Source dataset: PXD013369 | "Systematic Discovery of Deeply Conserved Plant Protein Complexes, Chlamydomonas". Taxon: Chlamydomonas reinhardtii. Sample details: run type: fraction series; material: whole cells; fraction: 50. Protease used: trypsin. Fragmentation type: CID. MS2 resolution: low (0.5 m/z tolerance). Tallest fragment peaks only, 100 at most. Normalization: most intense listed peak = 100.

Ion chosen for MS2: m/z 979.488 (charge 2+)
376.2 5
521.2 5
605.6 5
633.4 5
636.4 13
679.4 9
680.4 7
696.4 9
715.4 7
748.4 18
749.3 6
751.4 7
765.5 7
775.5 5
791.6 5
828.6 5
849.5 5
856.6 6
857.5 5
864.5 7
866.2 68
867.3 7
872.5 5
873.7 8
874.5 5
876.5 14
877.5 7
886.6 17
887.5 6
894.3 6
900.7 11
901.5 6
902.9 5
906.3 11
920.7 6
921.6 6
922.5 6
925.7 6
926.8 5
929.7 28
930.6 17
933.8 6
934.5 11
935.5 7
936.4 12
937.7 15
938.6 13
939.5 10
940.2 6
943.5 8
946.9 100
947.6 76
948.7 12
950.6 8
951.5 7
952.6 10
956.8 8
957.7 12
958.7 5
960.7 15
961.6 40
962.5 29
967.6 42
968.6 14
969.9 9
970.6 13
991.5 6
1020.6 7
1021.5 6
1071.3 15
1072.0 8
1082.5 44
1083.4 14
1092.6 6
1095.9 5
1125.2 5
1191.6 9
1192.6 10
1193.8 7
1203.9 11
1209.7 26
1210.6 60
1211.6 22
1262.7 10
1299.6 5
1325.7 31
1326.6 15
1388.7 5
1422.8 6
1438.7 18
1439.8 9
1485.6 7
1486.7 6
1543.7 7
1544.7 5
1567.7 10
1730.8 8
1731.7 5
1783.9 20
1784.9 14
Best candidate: VKYELDKDTGLC[+57.0215]FVDR (prob. 99%)
Modified residues: carbamidomethylation on C12; Formula: C86H136N22O28S; Monoisotopic mass: 1956.9615 Da; Explained intensity: 39%; Protein match: Soluble inorganic pyrophosphatase 2 (ppa2, Q949J1); Residues: 37-52; Organism: Chlamydomonas reinhardtii; Measured neutral mass: 1956.961 Da; Order not fixed by the main ion series: V1-K2, G10-L11, F13-D15
Interpreted peaks: 866.2 [y14++] | 1210.6 [y10] | 1082.5 [y9] | 967.6 [y8] | 1325.7 [y11] | 1211.6 [y10 13C] | 1783.9 [b15] | 1438.7 [y12] | 748.4 [b6] | 1326.6 [y11 13C] | 1784.9 [b15 13C] | 968.6 [y8 13C] | 1083.4 [y9 13C] | 876.5 [b7] | 970.6 [precursor-H2O++] | 1567.7 [y13] | 1192.6 [y10-H2O] | 1262.7 [b11] | 679.4 [y5-NH3] | 1439.8 [y12 13C] | 696.4 [y5] | 1730.8 [y14] | 877.5 [b7 13C] | 1193.8 [y10-H2O 13C] | 1422.8 [b12] | 749.3 [b6 13C] | 991.5 [b8] | 1092.6 [b9] | 1731.7 [y14 13C] | 633.4 [b5]